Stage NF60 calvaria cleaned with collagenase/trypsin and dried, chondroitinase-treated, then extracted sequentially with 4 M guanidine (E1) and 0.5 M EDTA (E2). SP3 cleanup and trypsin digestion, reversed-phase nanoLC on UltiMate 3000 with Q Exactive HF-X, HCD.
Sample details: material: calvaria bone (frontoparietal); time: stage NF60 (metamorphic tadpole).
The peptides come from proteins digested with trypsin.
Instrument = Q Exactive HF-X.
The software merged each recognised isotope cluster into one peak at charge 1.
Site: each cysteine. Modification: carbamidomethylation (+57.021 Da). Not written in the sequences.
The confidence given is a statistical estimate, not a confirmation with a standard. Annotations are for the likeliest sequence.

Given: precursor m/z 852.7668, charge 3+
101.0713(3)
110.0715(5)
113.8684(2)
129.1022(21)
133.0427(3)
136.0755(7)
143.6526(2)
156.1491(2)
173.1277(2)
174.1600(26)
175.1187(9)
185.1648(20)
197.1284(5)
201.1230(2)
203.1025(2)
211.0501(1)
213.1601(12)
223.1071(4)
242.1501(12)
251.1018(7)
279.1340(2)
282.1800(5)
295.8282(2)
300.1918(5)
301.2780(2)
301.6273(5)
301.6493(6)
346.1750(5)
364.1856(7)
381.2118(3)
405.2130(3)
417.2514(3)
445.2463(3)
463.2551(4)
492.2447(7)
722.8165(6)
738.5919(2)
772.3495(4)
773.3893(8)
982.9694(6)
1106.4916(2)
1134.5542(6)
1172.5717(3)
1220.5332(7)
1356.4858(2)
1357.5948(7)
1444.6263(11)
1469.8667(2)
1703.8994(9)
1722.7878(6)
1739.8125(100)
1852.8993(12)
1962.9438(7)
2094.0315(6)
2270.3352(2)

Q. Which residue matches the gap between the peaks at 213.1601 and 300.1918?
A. The gap amounts to 87.0317; the matching residue is serine (S) at residue mass 87.0320.

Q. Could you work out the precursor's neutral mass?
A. Neutral mass: 2555.279 Da; formula: (m/z − 1.00728) × 3.

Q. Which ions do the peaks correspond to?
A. 175.1187 y1+ | 1106.4916 y9+ | 1220.5332 y10+ | 1357.5948 y11+ | 1444.6263 y12+ | 722.8165 y12++ | 772.3495 y13++ | 1739.8125 y15+ | 1852.8993 y16+ | 2094.0315 y18+ | 1172.5717 y20++ | 213.1601 b2+ | 300.1918 b3+ | 463.2551 b4+ | 1722.7878 y15-NH3+ | 1962.9438 y17-H2O+ | 282.1800 b3-H2O+ | 445.2463 b4-H2O+ | 185.1648 a2+ | 173.1277 LS-CO internal | 197.1284 PV internal | 201.1230 LS internal | 223.1071 SY-CO internal | 242.1501 IQ internal | 251.1018 SY internal | 346.1750 LSY-H2O internal | 364.1856 LSY internal | 405.2130 YIQ internal | 492.2447 SYIQ internal | 101.0713 imm Q | 110.0715 imm H | 133.0427 imm C(cam) | 136.0755 imm Y

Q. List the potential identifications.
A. VLSYIQIPVVSHNQCAETLNDR
Estimated confidence: 99%
Could also be: nothing close

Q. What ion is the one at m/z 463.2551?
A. m/z 463.2551 corresponds to b4+, i.e. the first 4 residues (VLSY), charge 1+.

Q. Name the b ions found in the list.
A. b2, b3 and b4.